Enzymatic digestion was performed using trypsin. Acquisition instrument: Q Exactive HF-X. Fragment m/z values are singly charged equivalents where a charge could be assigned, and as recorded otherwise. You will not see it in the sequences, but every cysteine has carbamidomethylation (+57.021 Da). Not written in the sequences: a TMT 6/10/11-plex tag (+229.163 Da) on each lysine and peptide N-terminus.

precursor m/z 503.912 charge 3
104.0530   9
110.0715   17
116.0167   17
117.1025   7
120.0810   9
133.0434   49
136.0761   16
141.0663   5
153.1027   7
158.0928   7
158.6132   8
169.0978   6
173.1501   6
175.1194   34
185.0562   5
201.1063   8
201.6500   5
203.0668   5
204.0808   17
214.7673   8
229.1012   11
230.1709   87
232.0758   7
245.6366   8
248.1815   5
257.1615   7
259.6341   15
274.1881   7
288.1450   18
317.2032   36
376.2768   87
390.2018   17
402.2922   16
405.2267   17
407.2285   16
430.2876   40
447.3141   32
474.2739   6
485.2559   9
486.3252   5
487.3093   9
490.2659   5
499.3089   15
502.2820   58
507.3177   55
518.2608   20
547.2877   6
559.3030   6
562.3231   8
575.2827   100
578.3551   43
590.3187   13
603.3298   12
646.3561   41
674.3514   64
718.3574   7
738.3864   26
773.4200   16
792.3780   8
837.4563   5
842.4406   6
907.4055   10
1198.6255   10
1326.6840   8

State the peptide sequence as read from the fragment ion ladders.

The 3+ precursor ion, m/z 503.912, has neutral mass 1508.714 Da.

y series, reading in from the C-terminus, initial value water plus a proton (19.018):
y1 175.1194: +156.1016 = R
y2 274.1881: +99.0687 = V
y3 405.2267: +131.0386 = M
y4 502.2820: +97.0553 = P
y5 603.3298: +101.0478 = T
y6 718.3574: +115.0276 = D
Whole peptide (MH+) minus the last y ion: 791.36 = a gap, left open

b series, read from the N-terminus, starting from a proton (1.007):
b1 317.2032: +316.1959 = S with the terminal +229.16
b2 430.2876: +113.0844 = L/I
b3 590.3187: +160.0311 = C(+57.02)
b5 792.3780: +202.0593 = a gap that fits A + M, or D + S (order open)
b6 907.4055: +115.0275 = D

Partial sequence: SLC[202.0593]DTPMVR. L stands for leucine or isoleucine, which have the same mass.

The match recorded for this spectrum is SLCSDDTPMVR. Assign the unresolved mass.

- SD: calculated 202.059, observed 202.0593
Peptide mass: 1508.717 Da (calculated).

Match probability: 99%
Peak labels:
| m/z | ion |
|---|---|
| 230.1709 | cleaved tag |
| 502.2820 | y4 |
| 133.0434 | imm(C(cam)) |
| 430.2876 | b2 |
| 317.2032 | b1 |
| 175.1194 | y1 |
| 405.2267 | y3 |
| 402.2922 | a2 |
| 590.3187 | b3 |
| 603.3298 | y5 |
| 907.4055 | b6 |
| 485.2559 | y4-NH3 |
| 104.0530 | imm(M) |
| 562.3231 | a3 |
| 792.3780 | b5 |
| 158.0928 | y1-NH3 |
| 257.1615 | y2-NH3 |
| 718.3574 | y6 |
| 274.1881 | y2 |